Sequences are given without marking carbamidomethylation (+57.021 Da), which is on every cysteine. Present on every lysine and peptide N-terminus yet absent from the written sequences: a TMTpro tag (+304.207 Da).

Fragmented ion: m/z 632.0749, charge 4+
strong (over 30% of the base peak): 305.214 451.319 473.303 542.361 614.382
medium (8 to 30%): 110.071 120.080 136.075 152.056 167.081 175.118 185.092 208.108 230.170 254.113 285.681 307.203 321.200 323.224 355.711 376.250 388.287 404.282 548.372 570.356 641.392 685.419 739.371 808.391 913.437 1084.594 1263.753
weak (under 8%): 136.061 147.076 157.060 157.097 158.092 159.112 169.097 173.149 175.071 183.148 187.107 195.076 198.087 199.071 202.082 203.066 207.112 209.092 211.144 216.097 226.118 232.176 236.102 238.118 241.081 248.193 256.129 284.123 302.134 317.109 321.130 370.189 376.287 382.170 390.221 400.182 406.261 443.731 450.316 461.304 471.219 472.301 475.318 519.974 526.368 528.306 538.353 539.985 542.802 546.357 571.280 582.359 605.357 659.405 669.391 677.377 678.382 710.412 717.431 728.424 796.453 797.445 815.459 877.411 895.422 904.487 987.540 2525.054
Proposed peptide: VS[+79.9663]PASSVDSNIPSSQAYK (very high)
PTMs: phosphorylation on S2
Monoisotopic mass: 2524.2707 Da
Precursor error: -0.1 ppm
Bonds covered: 9 of 17
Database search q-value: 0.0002
Source protein: AF4/FMR2 family member 4 (Aff4, Q9ESC8)
Residues: 481-498
Species: Mus musculus
Order not fixed by the main ion series: P3-A4, V7-I11, S13-Q15
Peak identities:
  136.075 immonium Y
  238.118 int PAS-H2O
  256.129 int PAS
  284.123 int SVD-H2O
  302.134 int SVD
  305.214 tag ion
  317.109 int DSN
  376.287 a1
  400.182 int PSSQ
  404.282 b1
  451.319 y1
  471.219 int PSSQA
  473.303 b2-H3PO4
  542.802 y7++
  570.356 b3-H3PO4
  571.280 b2
  614.382 y2
  641.392 b4-H3PO4
  685.419 y3
  728.424 b5-H3PO4
  739.371 b4
  796.453 y4-NH3
  808.391 b5-H2O
  815.459 b6-H3PO4
  895.422 b6-H2O
  913.437 b6
  987.540 y6
  1084.594 y7

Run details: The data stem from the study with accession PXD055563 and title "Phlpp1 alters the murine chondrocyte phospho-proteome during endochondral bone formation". Derived from Mus musculus. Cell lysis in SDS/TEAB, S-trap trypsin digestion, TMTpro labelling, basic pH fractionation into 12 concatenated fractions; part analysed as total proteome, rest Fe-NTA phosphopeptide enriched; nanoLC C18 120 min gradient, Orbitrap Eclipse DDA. Conditions of this sample: material: chondrocytes; extract: phosphopeptide enriched (Fe-NTA); fraction: 08. Enzyme: trypsin.